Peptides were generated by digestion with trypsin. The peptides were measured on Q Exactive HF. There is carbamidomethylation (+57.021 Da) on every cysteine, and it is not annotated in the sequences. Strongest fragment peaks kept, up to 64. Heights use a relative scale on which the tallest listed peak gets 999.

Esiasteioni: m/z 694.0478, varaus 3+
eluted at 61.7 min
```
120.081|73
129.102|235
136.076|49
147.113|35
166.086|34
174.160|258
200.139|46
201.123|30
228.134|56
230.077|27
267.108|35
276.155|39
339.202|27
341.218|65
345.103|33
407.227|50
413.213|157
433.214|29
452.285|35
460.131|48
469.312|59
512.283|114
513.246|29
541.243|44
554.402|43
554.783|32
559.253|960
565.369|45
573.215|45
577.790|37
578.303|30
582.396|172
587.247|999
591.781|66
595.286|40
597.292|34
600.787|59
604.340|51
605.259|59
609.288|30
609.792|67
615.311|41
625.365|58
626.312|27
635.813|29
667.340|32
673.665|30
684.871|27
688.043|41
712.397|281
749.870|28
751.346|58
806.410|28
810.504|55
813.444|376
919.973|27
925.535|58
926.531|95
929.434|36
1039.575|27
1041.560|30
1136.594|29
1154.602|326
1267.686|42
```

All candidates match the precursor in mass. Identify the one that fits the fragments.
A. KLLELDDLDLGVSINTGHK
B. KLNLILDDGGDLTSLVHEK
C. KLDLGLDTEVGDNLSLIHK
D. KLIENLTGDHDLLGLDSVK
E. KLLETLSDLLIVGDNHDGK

B
Matched b and y ions stand at 3 for A, 23 for B, 2 for C, 2 for D and 2 for E.

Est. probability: 99%
Peak labels: 147.113 y1 +K, 276.155 y2 +E, 413.213 y3 +H, 512.283 y4 +V, 625.365 y5 +L, 712.397 y6 +S, 813.444 y7 +T, 407.227 y7²⁺, 926.531 y8 +L, 1041.560 y9 +D, 578.303 y11²⁺ +GG, 635.813 y12²⁺ +D, 749.870 y14²⁺ +LD, 806.410 y15²⁺ +I, 919.973 y17²⁺ +NL, 469.312 b4, 582.396 b5 +I, 810.504 b7 +LD, 925.535 b8 +D, 1039.575 b10 +GG, 1154.602 b11 +D, 1267.686 b12 +L, 684.871 b13²⁺ +T, 129.102 y1-H2O, 339.202 b3-NH3, 452.285 b4-NH3, 565.369 b5-NH3, 1136.594 b11-H2O, 554.402 a5, 688.043 p-H2O³⁺, 230.077 DGG internal, 341.218 LNL internal, 345.103 DDGG internal